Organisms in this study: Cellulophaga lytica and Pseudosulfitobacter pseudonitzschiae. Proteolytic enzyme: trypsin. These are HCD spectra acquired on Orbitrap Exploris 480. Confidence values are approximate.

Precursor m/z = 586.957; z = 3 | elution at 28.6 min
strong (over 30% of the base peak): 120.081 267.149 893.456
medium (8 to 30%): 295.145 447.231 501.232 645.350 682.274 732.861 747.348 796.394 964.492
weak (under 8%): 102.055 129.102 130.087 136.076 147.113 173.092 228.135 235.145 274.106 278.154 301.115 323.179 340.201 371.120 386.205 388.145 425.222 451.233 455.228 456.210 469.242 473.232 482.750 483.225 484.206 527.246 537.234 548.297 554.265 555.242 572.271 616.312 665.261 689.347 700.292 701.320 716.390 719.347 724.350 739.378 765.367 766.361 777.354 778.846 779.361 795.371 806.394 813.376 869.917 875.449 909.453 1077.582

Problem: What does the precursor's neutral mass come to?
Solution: 1757.849 Da [(m/z − 1.00728) × 3].

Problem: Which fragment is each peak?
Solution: 147.113 = y1, 278.154 = y2, 425.222 = y3, 554.265 = y4, 739.378 = y6, 893.456 = y8, 447.231 = y8^2, 964.492 = y9, 482.750 = y9^2, 1077.582 = y10, 689.347 = y13^2, 732.861 = y14^2, 806.394 = y15^2, 295.145 = b2, 795.371 = b7, 129.102 = y1-H2O, 130.087 = y1-NH3, 537.234 = y4-NH3, 875.449 = y8-H2O, 724.350 = y14-NH3^2, 665.261 = b6-NH3, 777.354 = b7-H2O, 267.149 = a2, 228.135 = int(NL), 274.106 = int(SGE), 301.115 = int(GEN), 340.201 = int(PGGK), 388.145 = int(SGEN), 469.242 = int(PGGKE), 616.312 = int(PGGKEF), 102.055 = immonium E, 120.081 = immonium F

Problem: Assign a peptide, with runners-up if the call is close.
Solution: FFSGENLAPGGKEFMK (0.99)

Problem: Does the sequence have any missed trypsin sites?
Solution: The enzyme failed to cut after K12, giving a count of 1.

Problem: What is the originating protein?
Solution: Gliding motility-associated protein GldM (Celly_0757, F0RCB2, Cellulophaga lytica), residues 123 to 138.

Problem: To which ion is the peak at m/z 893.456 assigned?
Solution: The ion y8 accounts for m/z 893.456: the last 8 residues (PGGKEFMK), charge 1+.